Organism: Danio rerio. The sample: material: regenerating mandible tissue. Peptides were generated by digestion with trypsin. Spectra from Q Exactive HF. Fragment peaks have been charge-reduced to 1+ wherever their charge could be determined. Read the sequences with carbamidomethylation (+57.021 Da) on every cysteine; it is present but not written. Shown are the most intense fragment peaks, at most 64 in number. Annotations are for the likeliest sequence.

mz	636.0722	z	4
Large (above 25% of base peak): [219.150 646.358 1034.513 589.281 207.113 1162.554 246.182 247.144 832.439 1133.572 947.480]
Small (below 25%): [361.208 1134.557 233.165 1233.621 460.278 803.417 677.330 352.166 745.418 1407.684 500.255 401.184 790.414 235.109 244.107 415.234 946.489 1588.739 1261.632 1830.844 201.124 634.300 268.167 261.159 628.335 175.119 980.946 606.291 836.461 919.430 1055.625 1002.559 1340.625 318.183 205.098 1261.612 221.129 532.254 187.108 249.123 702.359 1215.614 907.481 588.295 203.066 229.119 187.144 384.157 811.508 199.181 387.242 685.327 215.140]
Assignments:
mz,ion
187.108,internal VS
201.124,internal EV-CO
203.066,internal SD
207.113,internal AY-CO
219.150,a2
229.119,internal EV
235.109,internal AY
246.182,y2
247.144,b2
318.183,b3
361.208,y3
401.184,internal WVD
460.278,y4
628.335,y5-H2O
646.358,y5
745.418,y6
919.430,b8-H2O
947.480,y8
1034.513,y9
1133.572,y10
1162.554,b10-H2O
1215.614,y11-NH3
Call: FVAYYHVGKDEVVSDSVWVDVK (probable)
Mods: none | Chemical formula: C119H173N27O35 | Theoretical neutral mass: 2540.2587 Da | Share of listed intensity explained: 54% | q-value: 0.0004 | Order taken from the database: F1-V2, Y4-V12, D15-S16, V21-K22